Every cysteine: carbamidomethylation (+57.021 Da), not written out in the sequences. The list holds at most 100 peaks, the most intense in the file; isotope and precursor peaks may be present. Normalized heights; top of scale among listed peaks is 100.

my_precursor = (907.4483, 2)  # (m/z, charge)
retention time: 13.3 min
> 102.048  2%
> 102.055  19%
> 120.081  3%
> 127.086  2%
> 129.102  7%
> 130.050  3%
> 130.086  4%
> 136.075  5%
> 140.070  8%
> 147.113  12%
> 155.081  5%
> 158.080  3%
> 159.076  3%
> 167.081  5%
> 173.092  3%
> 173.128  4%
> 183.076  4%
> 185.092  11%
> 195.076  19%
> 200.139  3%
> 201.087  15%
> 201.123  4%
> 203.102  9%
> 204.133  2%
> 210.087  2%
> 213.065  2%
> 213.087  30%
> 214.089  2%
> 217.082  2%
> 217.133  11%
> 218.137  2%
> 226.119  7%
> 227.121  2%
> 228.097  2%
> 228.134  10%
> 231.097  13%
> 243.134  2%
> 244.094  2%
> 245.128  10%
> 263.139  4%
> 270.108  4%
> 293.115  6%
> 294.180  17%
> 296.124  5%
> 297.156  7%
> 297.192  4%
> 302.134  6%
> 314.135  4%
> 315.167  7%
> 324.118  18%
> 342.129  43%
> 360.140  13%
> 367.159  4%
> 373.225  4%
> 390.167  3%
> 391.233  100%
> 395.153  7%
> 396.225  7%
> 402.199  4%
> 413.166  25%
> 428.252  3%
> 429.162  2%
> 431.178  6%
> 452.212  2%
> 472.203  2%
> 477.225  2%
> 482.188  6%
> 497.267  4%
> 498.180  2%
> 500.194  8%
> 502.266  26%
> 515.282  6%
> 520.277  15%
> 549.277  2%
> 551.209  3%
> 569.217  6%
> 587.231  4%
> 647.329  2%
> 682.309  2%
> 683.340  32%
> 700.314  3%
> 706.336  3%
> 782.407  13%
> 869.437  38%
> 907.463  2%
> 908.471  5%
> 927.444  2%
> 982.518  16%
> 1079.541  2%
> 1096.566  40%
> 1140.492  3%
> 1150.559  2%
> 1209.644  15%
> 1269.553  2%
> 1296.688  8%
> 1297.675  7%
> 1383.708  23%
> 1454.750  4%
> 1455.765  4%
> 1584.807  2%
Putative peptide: ETEASSINLSVYEPFK, 99%
PTMs: none
Precursor mass error: +2.1 ppm
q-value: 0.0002
Observed mass: 1812.882 Da
Fragment ions:
147.113 → y1
294.180 → y2
391.233 → y3
520.277 → y4
683.340 → y5
782.407 → y6
869.437 → y7
982.518 → y8
1096.566 → y9
1209.644 → y10
1296.688 → y11
1383.708 → y12
1454.750 → y13
231.097 → b2
360.140 → b3
431.178 → b4
129.102 → y1-H2O
130.086 → y1-NH3
373.225 → y3-H2O
502.266 → y4-H2O
1079.541 → y9-NH3
213.087 → b2-H2O
342.129 → b3-H2O
413.166 → b4-H2O
500.194 → b5-H2O
587.231 → b6-H2O
700.314 → b7-H2O
927.444 → b9-H2O
102.055 → a1
203.102 → a2
159.076 → internal AS
173.092 → internal EA-CO
173.128 → internal SI-CO
183.076 → internal EA-H2O
200.139 → internal IN-CO
201.087 → internal EA
201.123 → internal SI
217.133 → internal PF-CO
228.134 → internal IN
245.128 → internal PF
263.139 → internal VY
293.115 → internal YE
297.156 → internal SIN-H2O
302.134 → internal TEA
315.167 → internal SIN
390.167 → internal YEP
402.199 → internal SSIN
428.252 → internal SINL
120.081 → immonium F
136.075 → immonium Y
214.089 → b2-H2O+i
218.137 → internal PF-CO+i
1455.765 → y13+i

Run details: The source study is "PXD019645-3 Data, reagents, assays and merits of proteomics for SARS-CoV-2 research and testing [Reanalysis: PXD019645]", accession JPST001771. Conditions of this sample: material: cells. The peptides result from digestion with trypsin. Source instrument: Orbitrap Fusion Lumos.